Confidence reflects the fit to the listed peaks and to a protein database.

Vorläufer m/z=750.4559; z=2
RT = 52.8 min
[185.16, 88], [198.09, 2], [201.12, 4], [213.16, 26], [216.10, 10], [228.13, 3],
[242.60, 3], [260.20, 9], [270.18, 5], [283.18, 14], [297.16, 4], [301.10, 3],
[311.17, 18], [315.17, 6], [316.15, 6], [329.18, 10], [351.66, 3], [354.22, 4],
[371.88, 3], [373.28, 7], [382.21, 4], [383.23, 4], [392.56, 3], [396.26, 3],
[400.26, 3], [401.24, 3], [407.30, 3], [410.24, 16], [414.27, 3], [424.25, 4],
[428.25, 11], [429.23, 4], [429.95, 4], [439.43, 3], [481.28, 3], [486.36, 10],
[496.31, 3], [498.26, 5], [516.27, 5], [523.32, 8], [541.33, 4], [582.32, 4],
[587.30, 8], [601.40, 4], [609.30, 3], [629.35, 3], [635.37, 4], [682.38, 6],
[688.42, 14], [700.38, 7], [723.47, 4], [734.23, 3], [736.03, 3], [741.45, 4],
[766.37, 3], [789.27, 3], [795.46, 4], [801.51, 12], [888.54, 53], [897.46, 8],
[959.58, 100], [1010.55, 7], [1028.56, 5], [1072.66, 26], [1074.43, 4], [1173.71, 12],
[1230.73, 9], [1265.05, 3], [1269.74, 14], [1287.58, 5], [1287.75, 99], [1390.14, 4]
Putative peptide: VIGGTIASLSDLILK
Confidence in the match: 99%
Chemical formula: C68H122N16O21 | Mass error: +0.1 ppm | Intensity explained: 75% | Protein: Glutathione S-transferase-like protein (CTHT_0066360, G0SGH6) | Protein positions: 121-135
Ion assignments:
mz,ion
260.20,y2
373.28,y3
486.36,y4
601.40,y5
688.42,y6
801.51,y7
888.54,y8
959.58,y9
1072.66,y10
1173.71,y11
1230.73,y12
1287.75,y13
213.16,b2
270.18,b3
428.25,b5
541.33,b6
1269.74,y13-H2O
635.37,y13-H2O++
410.24,b5-H2O
523.32,b6-H2O
185.16,a2
400.26,a5
741.45,precursor-H2O++
198.09,internal-GGT-H2O
201.12,internal-SL
216.10,internal-GGT
228.13,internal-IGG
316.15,internal-LSD
329.18,internal-IGGT
429.23,internal-LSDL

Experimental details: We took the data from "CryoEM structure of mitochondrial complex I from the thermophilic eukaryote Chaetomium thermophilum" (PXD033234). Taxonomy: Thermochaetoides thermophila. Purified complex I reduced with TCEP, alkylated with IAA, digested on S-Trap, C18 desalted; nanoLC on 50 cm C18 column, 45 min gradient, Orbitrap Fusion Lumos data-dependent HCD. Sample details: material: purified mitochondrial complex I. enzyme=trypsin. Instrument used: Orbitrap Fusion Lumos. Fragmentation used: HCD.